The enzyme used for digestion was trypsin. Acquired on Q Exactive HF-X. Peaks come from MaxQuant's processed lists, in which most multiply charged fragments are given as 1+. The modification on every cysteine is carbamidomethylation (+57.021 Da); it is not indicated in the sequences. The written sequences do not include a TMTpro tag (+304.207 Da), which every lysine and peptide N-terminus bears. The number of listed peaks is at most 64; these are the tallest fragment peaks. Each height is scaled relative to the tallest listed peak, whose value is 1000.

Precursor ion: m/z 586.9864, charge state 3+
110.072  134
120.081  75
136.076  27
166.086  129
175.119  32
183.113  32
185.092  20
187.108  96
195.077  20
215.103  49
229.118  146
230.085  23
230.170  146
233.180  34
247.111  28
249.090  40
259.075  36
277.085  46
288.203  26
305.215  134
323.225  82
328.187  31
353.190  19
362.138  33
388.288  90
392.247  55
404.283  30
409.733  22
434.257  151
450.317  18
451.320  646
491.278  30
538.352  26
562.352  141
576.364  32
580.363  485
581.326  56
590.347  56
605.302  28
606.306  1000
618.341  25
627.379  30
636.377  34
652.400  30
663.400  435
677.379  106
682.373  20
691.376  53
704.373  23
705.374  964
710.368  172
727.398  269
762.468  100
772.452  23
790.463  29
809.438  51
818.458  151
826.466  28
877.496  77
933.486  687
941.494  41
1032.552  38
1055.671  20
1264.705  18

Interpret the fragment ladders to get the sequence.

The uncharged mass of the precursor at m/z 586.9864 (3+) is 1757.937 Da.

Here is the y series, read from the C-terminus and starting from water plus a proton (19.018):
y1 451.320: +432.302 = K(+304.21)
y2 580.363: +129.043 = E
y3 727.398: +147.035 = M(+15.99)
y4 826.466: +99.068 = V
y5 941.494: +115.028 = D
Delta mass, final y ion to intact peptide (MH+): 817.45 = an unread stretch

b-ion ladder, read starting at the N-terminus, from a single proton (1.007):
b1 434.257: +433.250 = E with the terminal +304.21
b2 491.278: +57.021 = G
b3 606.306: +115.028 = D
b4 705.374: +99.068 = V
b5 818.458: +113.084 = L/I
b6 933.486: +115.028 = D
b7 1032.552: +99.066 = V
From the final b ion to the full peptide (MH+, water subtracted): 708.38 = an unread stretch

Answer: the peptide is EGDVIDVM(ox)EK, with calculated mass 1757.937 Da. The masses do not tell L from I, so that choice is not read from the ladders.

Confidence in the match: 0.99
Ion assignments:
| m/z | ion |
|---|---|
| 187.108 | internal DV-CO |
| 215.103 | internal DV |
| 229.118 | internal ID |
| 247.111 | internal VM(ox) |
| 249.090 | internal M(ox)E-CO |
| 259.075 | internal M(ox)E-H2O |
| 277.085 | internal M(ox)E |
| 305.215 | intact tag |
| 328.187 | internal DVI |
| 362.138 | internal DVM(ox) |
| 434.257 | b1 |
| 451.320 | y1 |
| 491.278 | b2 |
| 562.352 | y2-H2O |
| 580.363 | y2 |
| 606.306 | b3 |
| 663.400 | y3-CH4SO |
| 677.379 | a4 |
| 705.374 | b4 |
| 710.368 | y3-NH3 |
| 727.398 | y3 |
| 762.468 | y4-CH4SO |
| 790.463 | a5 |
| 809.438 | y4-NH3 |
| 818.458 | b5 |
| 826.466 | y4 |
| 877.496 | y5-CH4SO |
| 933.486 | b6 |
| 941.494 | y5 |
| 1032.552 | b7 |